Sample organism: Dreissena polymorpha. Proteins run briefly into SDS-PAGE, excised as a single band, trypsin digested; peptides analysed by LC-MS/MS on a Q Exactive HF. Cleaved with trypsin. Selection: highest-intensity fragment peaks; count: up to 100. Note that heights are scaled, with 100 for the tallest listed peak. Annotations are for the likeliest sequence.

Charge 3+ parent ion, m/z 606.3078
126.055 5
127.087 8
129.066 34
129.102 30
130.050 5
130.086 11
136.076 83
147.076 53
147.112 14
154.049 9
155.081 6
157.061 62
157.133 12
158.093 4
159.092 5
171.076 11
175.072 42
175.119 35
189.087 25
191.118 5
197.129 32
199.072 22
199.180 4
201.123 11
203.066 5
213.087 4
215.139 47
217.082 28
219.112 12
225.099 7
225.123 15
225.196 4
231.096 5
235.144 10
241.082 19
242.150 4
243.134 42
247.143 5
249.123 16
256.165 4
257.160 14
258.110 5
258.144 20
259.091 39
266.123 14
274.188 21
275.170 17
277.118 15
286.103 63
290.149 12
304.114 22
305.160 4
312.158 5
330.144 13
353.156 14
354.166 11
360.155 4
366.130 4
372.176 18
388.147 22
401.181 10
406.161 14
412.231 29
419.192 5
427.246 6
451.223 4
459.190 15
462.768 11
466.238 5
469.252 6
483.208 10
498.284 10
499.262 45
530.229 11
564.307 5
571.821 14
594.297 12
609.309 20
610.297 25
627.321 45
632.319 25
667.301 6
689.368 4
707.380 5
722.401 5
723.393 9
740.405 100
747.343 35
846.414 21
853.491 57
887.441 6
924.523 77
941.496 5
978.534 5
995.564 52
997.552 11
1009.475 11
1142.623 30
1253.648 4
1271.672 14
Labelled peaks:
m/z 147.112: y1
m/z 275.170: y2
m/z 412.231: y3
m/z 499.262: y4
m/z 627.321: y5
m/z 740.405: y6
m/z 853.491: y7
m/z 427.246: y7++
m/z 924.523: y8
m/z 462.768: y8++
m/z 995.564: y9
m/z 498.284: y9++
m/z 1142.623: y10
m/z 571.821: y10++
m/z 1271.672: y11
m/z 175.072: b2
m/z 304.114: b3
m/z 129.102: y1-H2O
m/z 130.086: y1-NH3
m/z 257.160: y2-H2O
m/z 258.144: y2-NH3
m/z 609.309: y5-H2O
m/z 610.297: y5-NH3
m/z 305.160: y5-H2O++
m/z 722.401: y6-H2O
m/z 978.534: y9-NH3
m/z 1253.648: y11-H2O
m/z 157.061: b2-H2O
m/z 286.103: b3-H2O
m/z 147.076: a2
m/z 189.087: internal SE-CO
m/z 191.118: internal FA-CO
m/z 199.072: internal SE-H2O
m/z 215.139: internal EL-CO
m/z 217.082: internal SE
m/z 219.112: internal FA
m/z 225.099: internal SH
m/z 225.123: internal EL-H2O
m/z 231.096: internal EE-CO
m/z 241.082: internal EE-H2O
m/z 242.150: internal LQ
m/z 243.134: internal EL
m/z 249.123: internal EF-CO
m/z 256.165: internal AAL
m/z 259.091: internal EE
m/z 266.123: internal HQ
m/z 277.118: internal EF
m/z 290.149: internal FAA
m/z 353.156: internal QSH
m/z 354.166: internal ELE-H2O
m/z 372.176: internal ELE
m/z 388.147: internal EEF-H2O
m/z 406.161: internal EEF
m/z 419.192: internal EFAA
m/z 466.238: internal LQSH
First choice: SSELEEFAALLQSHQK (confidence 99%)
Monoisotopic mass: 1815.9003 Da | Share of listed intensity explained: 70% | Backbone bonds with an ion: 13 of 15 | Protein match: COP9 signalosome complex subunit 4 (DPMN_027047, A0A9D4LSC8) | Protein positions: 275-290 | Observed mass: 1815.902 Da